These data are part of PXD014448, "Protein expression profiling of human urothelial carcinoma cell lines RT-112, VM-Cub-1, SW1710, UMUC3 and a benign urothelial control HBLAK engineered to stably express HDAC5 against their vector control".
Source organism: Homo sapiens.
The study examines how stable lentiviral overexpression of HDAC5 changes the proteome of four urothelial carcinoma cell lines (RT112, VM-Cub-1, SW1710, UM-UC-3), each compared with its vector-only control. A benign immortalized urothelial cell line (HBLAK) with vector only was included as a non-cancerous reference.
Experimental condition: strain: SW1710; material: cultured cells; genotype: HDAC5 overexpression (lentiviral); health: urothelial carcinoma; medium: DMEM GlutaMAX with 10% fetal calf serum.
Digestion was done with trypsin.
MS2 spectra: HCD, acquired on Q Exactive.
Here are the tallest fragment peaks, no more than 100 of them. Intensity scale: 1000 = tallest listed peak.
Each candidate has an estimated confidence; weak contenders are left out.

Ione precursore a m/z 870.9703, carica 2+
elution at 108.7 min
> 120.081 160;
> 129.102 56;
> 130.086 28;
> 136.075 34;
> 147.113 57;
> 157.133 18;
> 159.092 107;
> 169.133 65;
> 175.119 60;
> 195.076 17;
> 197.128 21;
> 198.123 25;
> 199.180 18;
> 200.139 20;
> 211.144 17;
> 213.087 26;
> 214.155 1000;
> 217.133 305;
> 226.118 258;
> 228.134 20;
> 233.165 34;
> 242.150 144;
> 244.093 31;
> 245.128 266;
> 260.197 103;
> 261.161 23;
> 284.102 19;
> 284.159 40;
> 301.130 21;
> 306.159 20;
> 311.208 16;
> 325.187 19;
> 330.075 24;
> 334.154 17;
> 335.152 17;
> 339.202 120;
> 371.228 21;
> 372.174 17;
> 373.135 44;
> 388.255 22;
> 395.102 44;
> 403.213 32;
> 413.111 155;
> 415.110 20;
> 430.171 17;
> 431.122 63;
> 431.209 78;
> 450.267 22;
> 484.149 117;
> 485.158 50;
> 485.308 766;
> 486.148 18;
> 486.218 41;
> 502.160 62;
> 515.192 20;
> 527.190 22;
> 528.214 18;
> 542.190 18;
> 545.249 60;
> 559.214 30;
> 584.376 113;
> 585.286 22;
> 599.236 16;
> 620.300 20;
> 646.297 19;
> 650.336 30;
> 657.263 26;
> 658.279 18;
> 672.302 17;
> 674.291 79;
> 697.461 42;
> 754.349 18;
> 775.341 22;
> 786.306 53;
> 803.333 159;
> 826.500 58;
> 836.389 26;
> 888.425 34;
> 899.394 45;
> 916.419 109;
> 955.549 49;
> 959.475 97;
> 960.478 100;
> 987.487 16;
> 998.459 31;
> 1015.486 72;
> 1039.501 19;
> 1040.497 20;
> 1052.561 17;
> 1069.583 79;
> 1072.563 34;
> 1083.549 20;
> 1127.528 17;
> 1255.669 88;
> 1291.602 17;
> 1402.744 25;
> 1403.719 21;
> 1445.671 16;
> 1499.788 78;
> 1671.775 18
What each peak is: 147.113 is y1 +K, 260.197 is y2 +I, 388.255 is y3 +Q, 485.308 is y4 +P, 584.376 is y5 +V, 697.461 is y6 +I, 826.500 is y7 +E, 955.549 is y8 +E, 1069.583 is y9 +N, 1255.669 is y10 +W, 1402.744 is y11 +F, 1499.788 is y12 +P, 242.150 is b2 +(cam)-AL, 339.202 is b3 +P, 129.102 is y1-H2O, 130.086 is y1-NH3, 371.228 is y3-NH3, 1052.561 is y9-NH3, 214.155 is a2, 311.208 is a3, 169.133 is int. VP-CO, 197.128 is int. VP, 198.123 is int. PQ-CO, 211.144 is int. LP, 217.133 is int. PF-CO, 226.118 is int. PQ, 244.093 is int. NE, 245.128 is int. PF, 301.130 is int. WN, 306.159 is int. FW-CO, 325.187 is int. VPQ, 334.154 is int. FW, 372.174 is int. EEI, 373.135 is int. NEE, 430.171 is int. WNE, 431.209 is int. PFW, 486.218 is int. NEEI, 545.249 is int. PFWN, 559.214 is int. WNEE, 674.291 is int. PFWNE, 803.333 is int. PFWNEE, 120.081 is immonium F, 159.092 is immonium W
Best hit: (cam)-ALPFWNEEIVPQIK
Confidence in the match: moderate, 75%
Neutral mass: 1739.926 Da